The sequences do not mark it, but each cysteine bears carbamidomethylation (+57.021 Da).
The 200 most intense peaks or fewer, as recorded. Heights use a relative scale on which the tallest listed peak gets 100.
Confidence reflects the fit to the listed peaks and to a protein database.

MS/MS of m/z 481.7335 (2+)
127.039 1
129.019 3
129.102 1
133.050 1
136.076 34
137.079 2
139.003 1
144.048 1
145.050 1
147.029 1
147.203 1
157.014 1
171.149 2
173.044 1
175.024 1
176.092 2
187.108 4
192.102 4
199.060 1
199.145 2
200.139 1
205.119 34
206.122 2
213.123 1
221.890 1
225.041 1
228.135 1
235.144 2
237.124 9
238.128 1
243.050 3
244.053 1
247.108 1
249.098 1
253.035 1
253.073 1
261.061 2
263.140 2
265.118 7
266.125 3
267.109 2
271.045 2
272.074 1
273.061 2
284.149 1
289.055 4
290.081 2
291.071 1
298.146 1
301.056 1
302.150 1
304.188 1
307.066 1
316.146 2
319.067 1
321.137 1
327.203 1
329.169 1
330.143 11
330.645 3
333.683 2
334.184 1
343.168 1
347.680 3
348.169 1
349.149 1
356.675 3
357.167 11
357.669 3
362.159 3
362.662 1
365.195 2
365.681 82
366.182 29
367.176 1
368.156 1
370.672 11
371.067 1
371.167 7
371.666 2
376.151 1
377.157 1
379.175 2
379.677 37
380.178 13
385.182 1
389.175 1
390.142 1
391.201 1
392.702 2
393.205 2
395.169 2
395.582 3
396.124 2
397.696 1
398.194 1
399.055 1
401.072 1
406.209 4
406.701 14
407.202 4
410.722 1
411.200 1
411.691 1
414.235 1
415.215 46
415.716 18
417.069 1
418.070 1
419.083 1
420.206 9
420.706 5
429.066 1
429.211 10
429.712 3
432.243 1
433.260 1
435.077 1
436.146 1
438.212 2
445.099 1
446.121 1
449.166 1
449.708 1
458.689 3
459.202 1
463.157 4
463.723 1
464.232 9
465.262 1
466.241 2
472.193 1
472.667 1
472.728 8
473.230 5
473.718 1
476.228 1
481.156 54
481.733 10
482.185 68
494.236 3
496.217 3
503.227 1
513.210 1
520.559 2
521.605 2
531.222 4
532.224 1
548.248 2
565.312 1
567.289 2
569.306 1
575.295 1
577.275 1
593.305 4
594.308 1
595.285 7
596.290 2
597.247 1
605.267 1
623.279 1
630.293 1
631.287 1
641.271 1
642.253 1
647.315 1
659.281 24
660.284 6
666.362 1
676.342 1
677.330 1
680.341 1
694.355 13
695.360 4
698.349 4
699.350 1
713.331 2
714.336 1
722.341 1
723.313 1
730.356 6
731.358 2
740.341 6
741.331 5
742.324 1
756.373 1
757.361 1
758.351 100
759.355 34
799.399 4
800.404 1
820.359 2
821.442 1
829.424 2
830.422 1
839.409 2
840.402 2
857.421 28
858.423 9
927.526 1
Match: YTEHQVVS
How sure: 99%
Modifications: none
Mass error: +2.0 ppm
Share of listed intensity explained: 54%
Species: Homo sapiens
Measured neutral mass: 961.452 Da
Labelled peaks: y2 = 205.12, y3 = 304.19, y4 = 432.24, y5 = 569.31, y6 = 698.35, y7 = 799.40, b2 = 265.12, b4 = 531.22, b5 = 659.28, b5++ = 330.14, b6 = 758.35, b6++ = 379.68, b7 = 857.42, b7++ = 429.21, y2-H2O = 187.11, y4-H2O = 414.24, y4-NH3 = 415.22, y6-H2O = 680.34, y7-H2O++ = 391.20, b2-H2O = 247.11, b3-H2O = 376.15, b4-H2O = 513.21, b5-H2O = 641.27, b5-NH3 = 642.25, b5-H2O++ = 321.14, b6-H2O = 740.34, b6-NH3 = 741.33, b6-H2O++ = 370.67, b6-NH3++ = 371.17, b7-H2O = 839.41, b7-NH3 = 840.40, b7-H2O++ = 420.21, a2 = 237.12, a4 = 503.23, a5 = 631.29, a6 = 730.36, a7 = 829.42, parent-H2O++ = 472.73, parent++ = 481.73, int(VV-CO) = 171.15, int(VV) = 199.15, int(QV-CO) = 200.14, int(QV) = 228.14, int(EH-H2O) = 249.10, int(HQ) = 266.13, int(EH) = 267.11, int(QVV) = 327.20, int(HQV) = 365.20, int(TEH) = 368.16, int(EHQ-H2O) = 377.16, int(EHQ) = 395.17, int(EHQV) = 494.24, int(TEHQ) = 496.22, Imm-Y = 136.08, Imm-Y isotope = 137.08, y2 isotope = 206.12, a2 isotope = 238.13, b5++ isotope = 330.65, b6-NH3++ isotope = 371.67, b6++ isotope = 380.18, b7-H2O++ isotope = 420.71, b7++ isotope = 429.71, parent-H2O++ isotope = 473.23, b4 isotope = 532.22, b5 isotope = 660.28, y6 isotope = 699.35, a6 isotope = 731.36, b6 isotope = 759.36, y7 isotope = 800.40, a7 isotope = 830.42, b7 isotope = 858.42

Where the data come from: This one is from Homo sapiens. Experimental condition: strain: A375; material: melanoma cells; genotype: wild type; extract: MHC class I immunopeptides (mild acid elution); method: Orbitrap Astral, data dependent acquisition. Data were acquired on peptides that had not been treated with a protease. The spectra were recorded with HCD fragmentation.